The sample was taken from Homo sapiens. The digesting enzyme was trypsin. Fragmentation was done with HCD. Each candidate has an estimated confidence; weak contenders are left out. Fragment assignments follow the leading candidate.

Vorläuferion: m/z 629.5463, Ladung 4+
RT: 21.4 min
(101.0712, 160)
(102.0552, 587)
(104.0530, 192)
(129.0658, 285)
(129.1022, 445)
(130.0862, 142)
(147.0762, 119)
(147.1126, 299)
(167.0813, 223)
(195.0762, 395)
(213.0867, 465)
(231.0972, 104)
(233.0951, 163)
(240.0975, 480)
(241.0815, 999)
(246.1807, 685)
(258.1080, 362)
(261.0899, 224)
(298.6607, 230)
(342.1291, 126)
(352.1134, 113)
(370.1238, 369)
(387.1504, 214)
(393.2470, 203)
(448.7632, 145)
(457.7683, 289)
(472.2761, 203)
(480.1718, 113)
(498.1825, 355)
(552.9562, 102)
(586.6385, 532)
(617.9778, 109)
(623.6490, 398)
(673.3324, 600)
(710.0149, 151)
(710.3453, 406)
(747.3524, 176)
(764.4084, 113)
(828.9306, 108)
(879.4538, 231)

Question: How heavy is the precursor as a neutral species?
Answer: The value is 2514.156 Da, the product of (m/z − 1.00728) and 4.

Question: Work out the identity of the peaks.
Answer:
147.11  y1
246.18  y2
472.28  y4
393.25  y7^2
457.77  y8^2
764.41  y13^2
828.93  y14^2
552.96  y14^3
879.45  y15^2
586.64  y15^3
673.33  y17^3
241.08  b2
370.12  b3
498.18  b4
129.10  y1-H2O
130.09  y1-NH3
448.76  y8-H2O^2
352.11  b3-H2O
480.17  b4-H2O
213.09  a2
342.13  a3
231.10  internal-ET
233.10  internal-ME-CO
240.10  internal-EQ-H2O
258.11  internal-EQ
261.09  internal-ME
387.15  internal-EEQ
101.07  Imm-Q
102.06  Imm-E
104.05  Imm-M

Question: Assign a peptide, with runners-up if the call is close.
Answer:
1. [Gln->pyro-Glu]-QEEQMETEQQNKDEGKKPEVK [99%]